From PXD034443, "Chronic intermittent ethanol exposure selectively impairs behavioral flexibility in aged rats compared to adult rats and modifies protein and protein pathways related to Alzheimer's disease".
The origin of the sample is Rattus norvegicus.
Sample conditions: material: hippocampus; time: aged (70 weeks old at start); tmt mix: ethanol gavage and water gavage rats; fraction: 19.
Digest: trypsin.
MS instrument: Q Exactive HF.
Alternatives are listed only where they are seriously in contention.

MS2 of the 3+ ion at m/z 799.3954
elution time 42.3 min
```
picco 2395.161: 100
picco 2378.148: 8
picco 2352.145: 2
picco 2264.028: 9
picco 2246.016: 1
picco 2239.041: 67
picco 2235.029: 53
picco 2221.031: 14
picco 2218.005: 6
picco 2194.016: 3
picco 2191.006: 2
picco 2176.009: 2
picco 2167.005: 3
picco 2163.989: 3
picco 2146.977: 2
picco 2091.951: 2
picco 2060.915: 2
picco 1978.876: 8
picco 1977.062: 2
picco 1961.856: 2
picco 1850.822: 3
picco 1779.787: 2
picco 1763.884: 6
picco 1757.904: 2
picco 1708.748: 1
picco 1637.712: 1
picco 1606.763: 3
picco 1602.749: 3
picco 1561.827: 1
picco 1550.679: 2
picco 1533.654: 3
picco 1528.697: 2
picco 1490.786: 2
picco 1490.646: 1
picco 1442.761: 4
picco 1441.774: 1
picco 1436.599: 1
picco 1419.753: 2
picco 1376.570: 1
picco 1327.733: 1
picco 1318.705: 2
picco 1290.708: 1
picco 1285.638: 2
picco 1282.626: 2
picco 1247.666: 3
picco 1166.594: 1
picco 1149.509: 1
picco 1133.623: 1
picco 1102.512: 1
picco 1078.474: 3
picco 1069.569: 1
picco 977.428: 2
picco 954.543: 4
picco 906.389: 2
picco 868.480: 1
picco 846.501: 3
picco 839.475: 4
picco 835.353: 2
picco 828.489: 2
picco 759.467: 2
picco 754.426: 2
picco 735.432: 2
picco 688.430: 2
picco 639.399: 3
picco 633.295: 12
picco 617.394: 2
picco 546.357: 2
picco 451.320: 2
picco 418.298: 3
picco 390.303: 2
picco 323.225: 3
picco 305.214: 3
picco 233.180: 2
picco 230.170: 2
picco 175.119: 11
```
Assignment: no peptide assigned